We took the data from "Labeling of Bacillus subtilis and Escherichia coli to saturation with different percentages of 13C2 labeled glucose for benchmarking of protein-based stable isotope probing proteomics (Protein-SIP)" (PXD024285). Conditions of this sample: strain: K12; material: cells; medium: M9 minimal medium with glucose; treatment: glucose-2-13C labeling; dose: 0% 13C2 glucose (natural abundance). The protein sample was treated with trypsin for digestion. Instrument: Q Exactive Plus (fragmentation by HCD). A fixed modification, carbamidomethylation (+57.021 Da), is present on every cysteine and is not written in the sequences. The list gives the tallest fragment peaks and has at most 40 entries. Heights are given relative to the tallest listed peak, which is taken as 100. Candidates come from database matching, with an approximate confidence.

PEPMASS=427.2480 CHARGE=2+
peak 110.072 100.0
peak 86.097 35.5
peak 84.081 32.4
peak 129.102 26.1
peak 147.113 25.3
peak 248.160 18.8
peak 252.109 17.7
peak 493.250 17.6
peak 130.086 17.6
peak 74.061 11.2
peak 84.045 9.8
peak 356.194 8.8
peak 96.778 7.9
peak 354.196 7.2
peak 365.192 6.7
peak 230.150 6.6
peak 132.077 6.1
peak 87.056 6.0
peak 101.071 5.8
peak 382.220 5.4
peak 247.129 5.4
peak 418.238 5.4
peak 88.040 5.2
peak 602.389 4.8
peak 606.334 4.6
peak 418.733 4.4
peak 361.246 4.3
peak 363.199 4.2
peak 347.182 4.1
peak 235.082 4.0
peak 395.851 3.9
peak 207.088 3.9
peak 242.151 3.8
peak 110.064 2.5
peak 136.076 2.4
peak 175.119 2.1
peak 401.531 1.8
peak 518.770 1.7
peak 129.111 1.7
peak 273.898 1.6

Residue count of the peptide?
7 residues.

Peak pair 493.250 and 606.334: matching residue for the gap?
The residue mass of leucine or isoleucine (L/I) is 113.084, which matches the gap of 113.084.

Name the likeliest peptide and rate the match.
HNLQITK (99%)

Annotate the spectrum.
110.072 (imm(H)); 86.097 (imm(L/I)); 84.081 (imm(K-NH3)); 129.102 (y1-H2O); 147.113 (y1); 248.160 (y2); 252.109 (b2); 493.250 (b4); 130.086 (y1-NH3); 74.061 (imm(T)); 84.045 (imm(Q-NH3)); 356.194 (int NLQ); 354.196 (b6²⁺); 365.192 (b3); 230.150 (y2-H2O); 87.056 (imm(N)); 101.071 (imm(Q)); 247.129 (b4²⁺); 418.238 (p-H2O²⁺); 602.389 (y5); 606.334 (b5); 418.733 (p-NH3²⁺); 361.246 (y3); 347.182 (b3-H2O); 235.082 (b2-NH3); 242.151 (int LQ)

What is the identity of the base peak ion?
mz=110.072; ion=imm(H); description=the immonium ion of histidine

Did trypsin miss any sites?
There are none.